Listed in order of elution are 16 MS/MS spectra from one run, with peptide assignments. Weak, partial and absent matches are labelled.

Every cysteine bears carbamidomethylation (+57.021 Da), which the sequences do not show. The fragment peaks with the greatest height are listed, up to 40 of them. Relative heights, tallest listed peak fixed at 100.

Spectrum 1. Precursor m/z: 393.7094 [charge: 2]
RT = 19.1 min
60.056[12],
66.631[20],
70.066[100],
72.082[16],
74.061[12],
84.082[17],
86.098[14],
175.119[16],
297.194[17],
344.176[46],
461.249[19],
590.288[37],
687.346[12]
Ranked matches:
  VPEATNR [confident]
Elemental formula: C32H55N11O12; Protein: Antithrombin-III (Serpinc1, P32261); Observed mass: 785.404 Da
Peak identities:
70.07 → imm(P)
72.08 → imm(V)
74.06 → imm(T)
175.12 → y1
344.18 → y6(2+)
461.25 → y4
590.29 → y5
687.35 → y6

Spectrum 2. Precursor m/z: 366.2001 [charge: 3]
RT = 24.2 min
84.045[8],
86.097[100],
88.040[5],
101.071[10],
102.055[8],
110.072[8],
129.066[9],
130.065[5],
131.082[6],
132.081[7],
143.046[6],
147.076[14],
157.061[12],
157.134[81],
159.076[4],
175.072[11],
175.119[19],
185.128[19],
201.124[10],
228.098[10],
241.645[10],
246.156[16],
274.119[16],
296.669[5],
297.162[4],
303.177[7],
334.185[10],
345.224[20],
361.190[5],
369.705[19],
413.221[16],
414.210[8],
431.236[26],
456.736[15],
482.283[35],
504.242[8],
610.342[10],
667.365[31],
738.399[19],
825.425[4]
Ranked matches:
  ALSSAGQHVAR [confident]
Elemental formula: C45H77N17O15; Protein: Basement membrane-specific heparan sulfate proteoglycan core protein (Hspg2, Q05793); Observed mass: 1095.578 Da
Peak identities:
84.05 → imm(Q-NH3)
86.10 → imm(L/I)
101.07 → imm(Q)
110.07 → imm(H)
129.07 → internal AG
131.08 → internal SA-CO
147.08 → internal SS-CO
157.06 → internal SS-H2O
157.13 → a2
159.08 → internal SA
175.07 → internal SS
175.12 → y1
185.13 → b2
201.12 → internal LS
241.65 → y4(2+)
246.16 → y2
297.16 → y5-NH3(2+)
334.19 → y6(2+)
345.22 → y3
361.19 → y7-NH3(2+)
369.71 → y7(2+)
413.22 → y8(2+)
456.74 → y9(2+)
482.28 → y4
610.34 → y5
667.37 → y6
738.40 → y7
825.43 → y8

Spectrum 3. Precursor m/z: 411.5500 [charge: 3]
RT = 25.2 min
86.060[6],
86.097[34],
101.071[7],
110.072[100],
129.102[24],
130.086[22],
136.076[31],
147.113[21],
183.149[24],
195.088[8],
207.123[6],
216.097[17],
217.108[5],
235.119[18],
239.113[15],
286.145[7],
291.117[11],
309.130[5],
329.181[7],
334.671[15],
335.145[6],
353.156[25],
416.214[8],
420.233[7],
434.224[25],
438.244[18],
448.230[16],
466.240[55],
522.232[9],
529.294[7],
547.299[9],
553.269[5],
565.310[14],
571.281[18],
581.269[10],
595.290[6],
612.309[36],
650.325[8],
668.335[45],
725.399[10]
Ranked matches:
  HTNLVPHGTEK [confident]
Elemental formula: C53H85N17O17; Protein: Murinoglobulin-1 (Mug1, P28665); Observed mass: 1231.628 Da
Peak identities:
86.10 → imm(L/I)
110.07 → imm(H)
129.10 → y1-H2O
130.09 → y1-NH3
147.11 → y1
195.09 → internal HG
207.12 → internal PH-CO
216.10 → internal TN
235.12 → internal PH
239.11 → b2
286.15 → y5(2+)
329.18 → internal TNL
334.67 → y6(2+)
335.15 → b3-H2O
353.16 → b3
416.21 → y4-H2O
434.22 → y4
438.24 → a4
448.23 → b4-H2O
466.24 → b4
522.23 → internal PHGTE
547.30 → b5-H2O
553.27 → y5-H2O
565.31 → b5
571.28 → y5
650.33 → y6-H2O
668.34 → y6

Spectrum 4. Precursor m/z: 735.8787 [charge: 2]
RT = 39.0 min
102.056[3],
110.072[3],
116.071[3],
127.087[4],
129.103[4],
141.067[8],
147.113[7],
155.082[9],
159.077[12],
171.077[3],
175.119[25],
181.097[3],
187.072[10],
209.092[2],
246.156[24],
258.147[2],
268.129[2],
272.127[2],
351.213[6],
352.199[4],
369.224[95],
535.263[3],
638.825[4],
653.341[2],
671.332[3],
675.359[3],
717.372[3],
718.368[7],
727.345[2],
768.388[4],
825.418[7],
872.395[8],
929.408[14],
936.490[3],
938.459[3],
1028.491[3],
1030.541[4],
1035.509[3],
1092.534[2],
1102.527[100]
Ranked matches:
  YNTRPLNQDPPR [leaning]
Observed mass: 1469.743 Da
Peak identities:
175.12 → y1
351.21 → y3-H2O
352.20 → y3-NH3
369.22 → y3
535.26 → b4
936.49 → y8
1102.53 → b9

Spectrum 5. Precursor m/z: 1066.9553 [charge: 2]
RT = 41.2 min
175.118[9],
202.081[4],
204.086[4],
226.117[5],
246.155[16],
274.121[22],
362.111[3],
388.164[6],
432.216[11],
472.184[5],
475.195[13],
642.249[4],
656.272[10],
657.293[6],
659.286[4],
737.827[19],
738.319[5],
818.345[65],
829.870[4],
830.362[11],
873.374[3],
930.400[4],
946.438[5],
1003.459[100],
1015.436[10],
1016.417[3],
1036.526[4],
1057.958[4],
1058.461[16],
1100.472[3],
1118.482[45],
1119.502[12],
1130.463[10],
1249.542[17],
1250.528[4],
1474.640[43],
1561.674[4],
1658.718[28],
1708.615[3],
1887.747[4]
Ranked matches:
  LMDHGQSHPDDKDMYSTR [tentative]
Observed mass: 2131.896 Da
Peak identities:
175.12 → y1
657.29 → y5
1003.46 → b9
1015.44 → y8
1057.96 → p-H2O(2+)
1058.46 → p-NH3(2+)
1100.47 → b10-H2O
1118.48 → b10
1130.46 → y9
1561.67 → y13-H2O

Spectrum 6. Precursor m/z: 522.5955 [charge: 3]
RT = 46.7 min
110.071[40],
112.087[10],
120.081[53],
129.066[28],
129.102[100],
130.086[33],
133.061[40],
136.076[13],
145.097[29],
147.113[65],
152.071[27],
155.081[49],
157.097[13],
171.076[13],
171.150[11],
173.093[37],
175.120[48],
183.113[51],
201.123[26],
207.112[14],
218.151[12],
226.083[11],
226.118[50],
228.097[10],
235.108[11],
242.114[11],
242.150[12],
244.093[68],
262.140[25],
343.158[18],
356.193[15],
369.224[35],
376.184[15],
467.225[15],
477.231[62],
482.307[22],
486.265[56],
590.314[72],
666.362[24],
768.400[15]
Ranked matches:
  FSPGAPSGPGPQPNQK [fairly confident]
Elemental formula: C69H104N20O22; Protein: Zyxin (Zyx, Q62523); Observed mass: 1564.765 Da
Peak identities:
120.08 → imm(F)
129.10 → y1-H2O
130.09 → y1-NH3
147.11 → y1
207.11 → a2
226.12 → internal PGA
235.11 → b2
242.11 → internal SPG
356.19 → y6(2+)
467.23 → internal PGAPSG
486.27 → y4
768.40 → y7

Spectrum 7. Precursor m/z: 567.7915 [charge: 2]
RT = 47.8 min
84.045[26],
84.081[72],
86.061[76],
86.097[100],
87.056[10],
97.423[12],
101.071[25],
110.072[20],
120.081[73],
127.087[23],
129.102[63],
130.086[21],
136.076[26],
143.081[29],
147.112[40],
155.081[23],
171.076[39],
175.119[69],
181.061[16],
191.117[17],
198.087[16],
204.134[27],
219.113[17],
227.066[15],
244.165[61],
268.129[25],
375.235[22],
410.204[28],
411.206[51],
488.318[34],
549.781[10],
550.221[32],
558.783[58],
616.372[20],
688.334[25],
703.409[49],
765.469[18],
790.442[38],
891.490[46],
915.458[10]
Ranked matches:
  QDTSSQLSLR [confident]
Elemental formula: C45H79N15O19; Protein: Sphingosine-1-phosphate transporter MFSD2B (Mfsd2b, Q3T9M1); Observed mass: 1133.568 Da
Peak identities:
84.05 → imm(Q-NH3)
86.10 → imm(L/I)
101.07 → a1
175.12 → y1
227.07 → b2-NH3
375.24 → y3
488.32 → y4
558.78 → p-H2O(2+)
616.37 → y5
703.41 → y6
790.44 → y7
891.49 → y8

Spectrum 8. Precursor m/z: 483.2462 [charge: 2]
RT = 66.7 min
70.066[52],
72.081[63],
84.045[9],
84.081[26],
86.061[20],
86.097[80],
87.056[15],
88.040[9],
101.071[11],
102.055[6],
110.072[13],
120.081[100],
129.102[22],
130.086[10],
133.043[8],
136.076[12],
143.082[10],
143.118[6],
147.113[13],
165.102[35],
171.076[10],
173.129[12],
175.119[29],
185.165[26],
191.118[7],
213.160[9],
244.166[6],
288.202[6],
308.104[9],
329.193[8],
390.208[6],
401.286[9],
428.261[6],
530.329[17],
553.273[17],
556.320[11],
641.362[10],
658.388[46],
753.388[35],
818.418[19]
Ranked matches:
  FCQELIR [confident]
Elemental formula: C42H68N12O12S; Protein: C-type lectin domain family 1 member B (Clec1b, Q9JL99); Observed mass: 964.478 Da
Peak identities:
84.05 → imm(E-H2O)
86.10 → imm(L/I)
101.07 → imm(Q)
102.06 → imm(E)
120.08 → imm(F)
133.04 → imm(C(cam))
175.12 → y1
288.20 → y2
308.10 → b2
401.29 → y3
530.33 → y4
641.36 → y5-NH3
658.39 → y5
818.42 → y6

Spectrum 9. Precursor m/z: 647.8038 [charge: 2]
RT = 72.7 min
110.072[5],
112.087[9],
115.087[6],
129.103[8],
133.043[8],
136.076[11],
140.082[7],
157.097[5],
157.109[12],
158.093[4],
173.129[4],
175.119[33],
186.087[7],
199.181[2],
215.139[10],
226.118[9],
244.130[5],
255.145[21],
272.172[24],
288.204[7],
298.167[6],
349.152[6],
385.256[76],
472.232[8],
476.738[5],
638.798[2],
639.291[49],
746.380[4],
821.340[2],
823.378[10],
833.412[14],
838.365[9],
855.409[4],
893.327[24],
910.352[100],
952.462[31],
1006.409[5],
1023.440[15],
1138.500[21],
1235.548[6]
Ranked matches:
  RWEYCDIPR [confident]
Elemental formula: C57H83N17O16S; Protein: Plasminogen (Plg, P20918); Observed mass: 1293.593 Da
Peak identities:
112.09 → imm(R-NH3)
133.04 → imm(C(cam))
136.08 → imm(Y)
157.11 → y1-H2O
158.09 → y1-NH3
175.12 → y1
255.15 → y2-NH3
272.17 → y2
385.26 → y3
472.23 → b3
638.80 → p-H2O(2+)
639.29 → p-NH3(2+)
823.38 → y6
893.33 → b6-NH3
910.35 → b6
1006.41 → b7-NH3
1023.44 → b7
1138.50 → y8

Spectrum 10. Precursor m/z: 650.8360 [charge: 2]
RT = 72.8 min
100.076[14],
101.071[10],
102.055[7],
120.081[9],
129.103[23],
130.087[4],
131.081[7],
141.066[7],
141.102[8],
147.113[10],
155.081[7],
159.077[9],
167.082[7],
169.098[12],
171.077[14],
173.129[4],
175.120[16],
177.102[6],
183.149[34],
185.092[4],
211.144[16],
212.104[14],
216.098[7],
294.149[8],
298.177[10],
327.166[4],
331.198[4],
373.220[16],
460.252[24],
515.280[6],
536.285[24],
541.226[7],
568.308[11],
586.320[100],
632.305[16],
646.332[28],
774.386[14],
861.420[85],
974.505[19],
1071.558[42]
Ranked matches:
  ASAPISQWSPTR [confident]
Elemental formula: C57H89N17O18; Protein: Myc target protein 1 (Myct1, Q8R411); Observed mass: 1299.657 Da
Peak identities:
101.07 → imm(Q)
131.08 → a2
141.07 → b2-H2O
141.10 → internal AP-CO
159.08 → b2
167.08 → internal SP-H2O
169.10 → internal AP
175.12 → y1
183.15 → internal PI-CO
185.09 → internal SP
211.14 → internal PI
212.10 → b3-H2O
216.10 → internal SQ
298.18 → internal PIS
327.17 → b4
373.22 → y3
460.25 → y4
536.29 → y9(2+)
646.33 → y5
774.39 → y6
861.42 → y7
974.51 → y8
1071.56 → y9

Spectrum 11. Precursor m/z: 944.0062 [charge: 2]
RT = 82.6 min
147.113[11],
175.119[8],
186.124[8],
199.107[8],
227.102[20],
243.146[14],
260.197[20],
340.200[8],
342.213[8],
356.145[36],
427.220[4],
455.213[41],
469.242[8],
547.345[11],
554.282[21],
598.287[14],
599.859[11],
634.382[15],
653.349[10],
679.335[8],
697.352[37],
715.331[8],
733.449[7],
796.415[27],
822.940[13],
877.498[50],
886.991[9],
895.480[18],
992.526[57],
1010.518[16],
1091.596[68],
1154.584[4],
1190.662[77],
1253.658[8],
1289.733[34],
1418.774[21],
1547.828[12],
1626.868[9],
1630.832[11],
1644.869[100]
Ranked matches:
  GGKPEEVVVDGSVSSTVLK [confident]
Elemental formula: C81H139N21O30; Protein: Collagen alpha-1(XIV) chain (Col14a1, Q80X19); Observed mass: 1885.998 Da
Peak identities:
147.11 → y1
186.12 → internal GK
199.11 → internal PE-CO
227.10 → internal PE
243.15 → b3
260.20 → y2
340.20 → b4
356.15 → internal PEE
455.21 → internal PEEV
469.24 → b5
547.35 → y5
554.28 → internal PEEVV
598.29 → b6
634.38 → y6
653.35 → internal PEEVVV
679.34 → b7-H2O
697.35 → b7
733.45 → y7
796.42 → b8
822.94 → y16(2+)
877.50 → y9
886.99 → y17(2+)
895.48 → b9
992.53 → y10
1010.52 → b10
1091.60 → y11
1154.58 → b12
1190.66 → y12
1253.66 → b13
1289.73 → y13
1418.77 → y14
1547.83 → y15
1626.87 → y16-H2O
1644.87 → y16

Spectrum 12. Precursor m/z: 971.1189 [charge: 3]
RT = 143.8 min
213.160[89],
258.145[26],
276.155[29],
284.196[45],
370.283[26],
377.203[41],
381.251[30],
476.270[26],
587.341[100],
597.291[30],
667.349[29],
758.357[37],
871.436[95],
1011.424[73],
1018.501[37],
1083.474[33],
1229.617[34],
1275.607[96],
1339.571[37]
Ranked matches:
  KEELEELFADAPSLGAEAGDTDM[Oxidation]SIEK [fairly confident]
Elemental formula: C123H195N29O50S; Protein: Spectrin beta chain, erythrocytic (Sptb, P15508); Observed mass: 2910.335 Da
Peak identities:
258.15 → b2
276.16 → y2
476.27 → y4
758.36 → b6
871.44 → b7
1011.42 → y9
1018.50 → b8
1275.61 → b11
1339.57 → y13

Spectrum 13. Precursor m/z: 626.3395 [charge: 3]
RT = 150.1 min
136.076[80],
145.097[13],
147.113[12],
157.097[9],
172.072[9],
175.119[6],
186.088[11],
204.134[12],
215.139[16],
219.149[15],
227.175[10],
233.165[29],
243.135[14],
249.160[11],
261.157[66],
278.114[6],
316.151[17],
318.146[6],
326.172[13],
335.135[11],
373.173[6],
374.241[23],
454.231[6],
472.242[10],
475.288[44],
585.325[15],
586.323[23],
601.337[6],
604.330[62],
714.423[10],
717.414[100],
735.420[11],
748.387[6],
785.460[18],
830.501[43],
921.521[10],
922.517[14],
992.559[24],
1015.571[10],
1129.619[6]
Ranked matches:
  VGLSDLYNGQILETIGGK [confident]
Elemental formula: C83H137N21O28; Protein: Periostin (Postn, Q62009); Observed mass: 1875.997 Da
Peak identities:
136.08 → imm(Y)
147.11 → y1
157.10 → b2
172.07 → internal NG
186.09 → internal GQ
204.13 → y2
215.14 → internal TI
227.18 → internal IL
243.14 → internal LE
261.16 → y3
278.11 → internal YN
316.15 → internal LSD
335.14 → internal YNG
373.17 → internal GLSD
374.24 → y4
454.23 → b5-H2O
472.24 → b5
475.29 → y5
585.33 → b6
586.32 → y6-H2O
604.33 → y6
717.41 → y7
748.39 → b7
830.50 → y8
1015.57 → y10
1129.62 → y11

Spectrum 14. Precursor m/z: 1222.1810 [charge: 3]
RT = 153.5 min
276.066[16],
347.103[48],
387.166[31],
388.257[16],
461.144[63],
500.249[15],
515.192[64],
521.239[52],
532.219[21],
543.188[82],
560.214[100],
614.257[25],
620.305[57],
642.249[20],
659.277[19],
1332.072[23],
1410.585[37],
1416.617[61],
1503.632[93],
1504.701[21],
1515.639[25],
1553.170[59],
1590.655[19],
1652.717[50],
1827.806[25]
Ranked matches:
  CGENVVGEGTGCTAMDQVFHVDCFTCIVCDVK [fairly confident]
Elemental formula: C150H234N42O53S6; Protein: Lipoma-preferred partner homolog (Lpp, Q8BFW7); Observed mass: 3663.521 Da
Peak identities:
276.07 → internal DC
347.10 → b3
461.14 → b4
521.24 → y4
532.22 → a5
543.19 → b5-NH3
560.21 → b5
620.31 → y5
642.25 → b6-NH3
659.28 → b6
1410.59 → y24(2+)
1416.62 → y11
1503.63 → y26(2+)
1515.64 → y12
1553.17 → y27(2+)
1652.72 → y13

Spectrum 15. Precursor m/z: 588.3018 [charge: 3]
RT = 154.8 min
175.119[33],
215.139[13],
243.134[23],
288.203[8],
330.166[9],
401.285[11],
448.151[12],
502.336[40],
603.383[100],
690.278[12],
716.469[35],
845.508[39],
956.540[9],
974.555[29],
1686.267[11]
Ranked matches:
  LESMNDVEELTTLLR [confident]
Elemental formula: C74H127N19O28S; Protein: Smoothelin (Smtn, Q921U8); Observed mass: 1761.884 Da
Peak identities:
175.12 → y1
215.14 → a2
243.13 → b2
288.20 → y2
330.17 → b3
401.29 → y3
448.15 → internal SMND
502.34 → y4
603.38 → y5
690.28 → b6
716.47 → y6
845.51 → y7
956.54 → y8-H2O
974.56 → y8

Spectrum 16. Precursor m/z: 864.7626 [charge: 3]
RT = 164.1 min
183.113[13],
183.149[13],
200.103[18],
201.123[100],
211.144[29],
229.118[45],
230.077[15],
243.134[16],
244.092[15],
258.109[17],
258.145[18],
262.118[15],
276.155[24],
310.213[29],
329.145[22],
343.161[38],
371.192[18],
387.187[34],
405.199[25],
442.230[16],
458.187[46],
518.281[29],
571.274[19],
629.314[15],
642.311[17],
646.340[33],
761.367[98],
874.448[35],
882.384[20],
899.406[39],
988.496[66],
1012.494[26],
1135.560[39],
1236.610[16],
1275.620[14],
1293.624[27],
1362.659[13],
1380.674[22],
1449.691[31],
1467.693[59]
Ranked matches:
  DLNDLAQELISSGTFNIDQIEEK [confident]
Elemental formula: C111H178N28O43; Protein: Spectrin alpha chain, erythrocytic 1 (Spta1, P08032); Observed mass: 2591.266 Da
Peak identities:
200.10 → internal AQ
201.12 → a2
229.12 → b2
230.08 → internal ND
243.13 → internal EL
244.09 → internal DQ
258.11 → internal QE
258.15 → y2-H2O
262.12 → internal FN
276.16 → y2
329.15 → internal AQE
343.16 → b3
371.19 → internal QEL
387.19 → y3-H2O
405.20 → y3
442.23 → internal LAQE
458.19 → b4
518.28 → y4
571.27 → b5
629.31 → y5-NH3
642.31 → b6
646.34 → y5
761.37 → y6
874.45 → y7
882.38 → b8-NH3
899.41 → b8
988.50 → y8
1012.49 → b9
1135.56 → y9
1236.61 → y10
1275.62 → y11-H2O
1293.62 → y11
1362.66 → y12-H2O
1380.67 → y12
1449.69 → y13-H2O
1467.69 → y13

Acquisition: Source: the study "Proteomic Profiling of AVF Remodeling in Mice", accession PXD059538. The sample comes from Mus musculus. Saline-perfused IVC tissue flash-frozen, lysed in RIPA buffer, homogenized on ice, enzymatically digested; LC-MS/MS on Q Exactive HF. The sample: material: inferior vena cava tissue; time: postoperative day 7. Proteolysis: trypsin. Instrument: Q Exactive HF.